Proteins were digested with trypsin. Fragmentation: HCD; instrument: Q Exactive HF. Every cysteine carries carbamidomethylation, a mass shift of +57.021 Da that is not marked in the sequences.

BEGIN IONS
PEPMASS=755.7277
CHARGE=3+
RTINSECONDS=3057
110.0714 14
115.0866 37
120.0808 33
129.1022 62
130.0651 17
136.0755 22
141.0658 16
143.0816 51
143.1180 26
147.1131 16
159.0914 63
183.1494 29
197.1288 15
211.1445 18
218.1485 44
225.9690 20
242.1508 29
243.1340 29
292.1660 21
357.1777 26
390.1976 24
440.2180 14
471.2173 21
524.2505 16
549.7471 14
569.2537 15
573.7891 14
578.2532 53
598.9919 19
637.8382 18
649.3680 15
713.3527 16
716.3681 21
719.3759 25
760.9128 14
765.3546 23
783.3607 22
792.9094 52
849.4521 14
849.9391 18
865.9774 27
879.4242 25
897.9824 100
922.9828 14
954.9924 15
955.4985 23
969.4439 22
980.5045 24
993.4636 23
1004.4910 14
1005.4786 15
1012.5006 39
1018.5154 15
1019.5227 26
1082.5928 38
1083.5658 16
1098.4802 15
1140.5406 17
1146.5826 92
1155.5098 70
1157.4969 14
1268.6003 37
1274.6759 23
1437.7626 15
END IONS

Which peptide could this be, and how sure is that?
AAVDNPIFYKPNTAM(ox)LLGDAK
How sure: 99%

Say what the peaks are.
y1 (147.1131) | y2 (218.1485) | y4 (390.1976) | y11 (1146.5826) | y11 2+ (573.7891) | y12 (1274.6759) | y12 2+ (637.8382) | y13 (1437.7626) | y13 2+ (719.3759) | y14 2+ (792.9094) | y15 2+ (849.4521) | y16 2+ (897.9824) | y17 2+ (954.9924) | y18 2+ (1012.5006) | b2 (143.0816) | b3 (242.1508) | b4 (357.1777) | b5 (471.2173) | b13 2+ (716.3681) | y1-H2O (129.1022) | y14-CH4SO 2+ (760.9128) | y16-CH4SO 2+ (865.9774) | a2 (115.0866) | int PI-CO (183.1494) | int PI (211.1445) | int YK (292.1660) | int PIFYK (649.3680) | imm(F) (120.0808) | imm(Y) (136.0755) | y17 2+ M+1 (955.4985)

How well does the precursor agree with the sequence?
That is an error of +4.5 ppm, since the calculated m/z is 755.7243.

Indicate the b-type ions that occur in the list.
b2, b3, b4, b5 and b13.

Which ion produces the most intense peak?
The signal at m/z 897.9824 is annotated y16 2+: the last 16 residues (PIFYKPNTAMLLGDAK), charge 2+.

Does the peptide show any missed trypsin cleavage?
None were missed.